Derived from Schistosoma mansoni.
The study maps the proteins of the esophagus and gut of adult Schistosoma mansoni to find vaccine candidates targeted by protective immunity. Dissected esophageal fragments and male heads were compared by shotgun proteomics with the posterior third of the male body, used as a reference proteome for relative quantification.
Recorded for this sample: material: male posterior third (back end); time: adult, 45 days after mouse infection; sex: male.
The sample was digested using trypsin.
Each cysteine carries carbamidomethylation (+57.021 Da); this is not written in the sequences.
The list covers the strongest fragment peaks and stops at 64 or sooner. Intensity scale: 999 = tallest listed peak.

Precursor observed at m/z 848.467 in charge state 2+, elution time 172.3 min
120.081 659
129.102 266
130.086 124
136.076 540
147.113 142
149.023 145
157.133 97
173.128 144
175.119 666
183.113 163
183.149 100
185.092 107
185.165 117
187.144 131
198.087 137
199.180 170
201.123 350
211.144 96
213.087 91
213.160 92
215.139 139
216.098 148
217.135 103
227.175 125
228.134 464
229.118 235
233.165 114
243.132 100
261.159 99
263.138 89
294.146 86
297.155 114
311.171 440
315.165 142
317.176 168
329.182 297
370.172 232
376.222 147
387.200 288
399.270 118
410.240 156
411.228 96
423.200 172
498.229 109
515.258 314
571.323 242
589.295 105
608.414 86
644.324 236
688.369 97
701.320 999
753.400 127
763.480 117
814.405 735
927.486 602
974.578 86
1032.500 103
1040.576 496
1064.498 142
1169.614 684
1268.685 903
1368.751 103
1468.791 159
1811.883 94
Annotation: 173.128 (internal-TV-CO); 175.119 (y_1); 183.113 (internal-TV-H2O); 185.092 (internal-PD-CO); 198.087 (internal-NT-H2O); 199.180 (internal-LL-CO); 201.123 (internal-TV); 213.087 (internal-PD); 215.139 (internal-EL-CO); 216.098 (internal-NT); 227.175 (internal-LL); 228.134 (b_2); 229.118 (internal-VE); 243.132 (internal-EL); 297.155 (internal-NTV-H2O); 311.171 (b_3-H2O); 315.165 (internal-NTV); 329.182 (b_3); 370.172 (y_3-NH3); 387.200 (y_3); 410.240 (b_4-H2O); 411.228 (b_4-NH3); 498.229 (y_4-NH3); 515.258 (y_4); 701.320 (y_6); 814.405 (y_7); 927.486 (y_8); 1040.576 (y_9); 1169.614 (y_10); 1268.685 (y_11); 1468.791 (y_13)
Rank 1: LNTVVELLLGEQPDR
Posterior probability: 99%
Molecular formula: C74H126N20O25
Share of listed intensity explained: 66%
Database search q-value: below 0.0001
From protein: 26S proteasome regulatory subunit RPN3 (G4LV41)
Location: 193-207
Species: Schistosoma mansoni
Measured neutral mass: 1694.919 Da
Order not shown by the fragments: L1-N2, G10-E11, P13-D14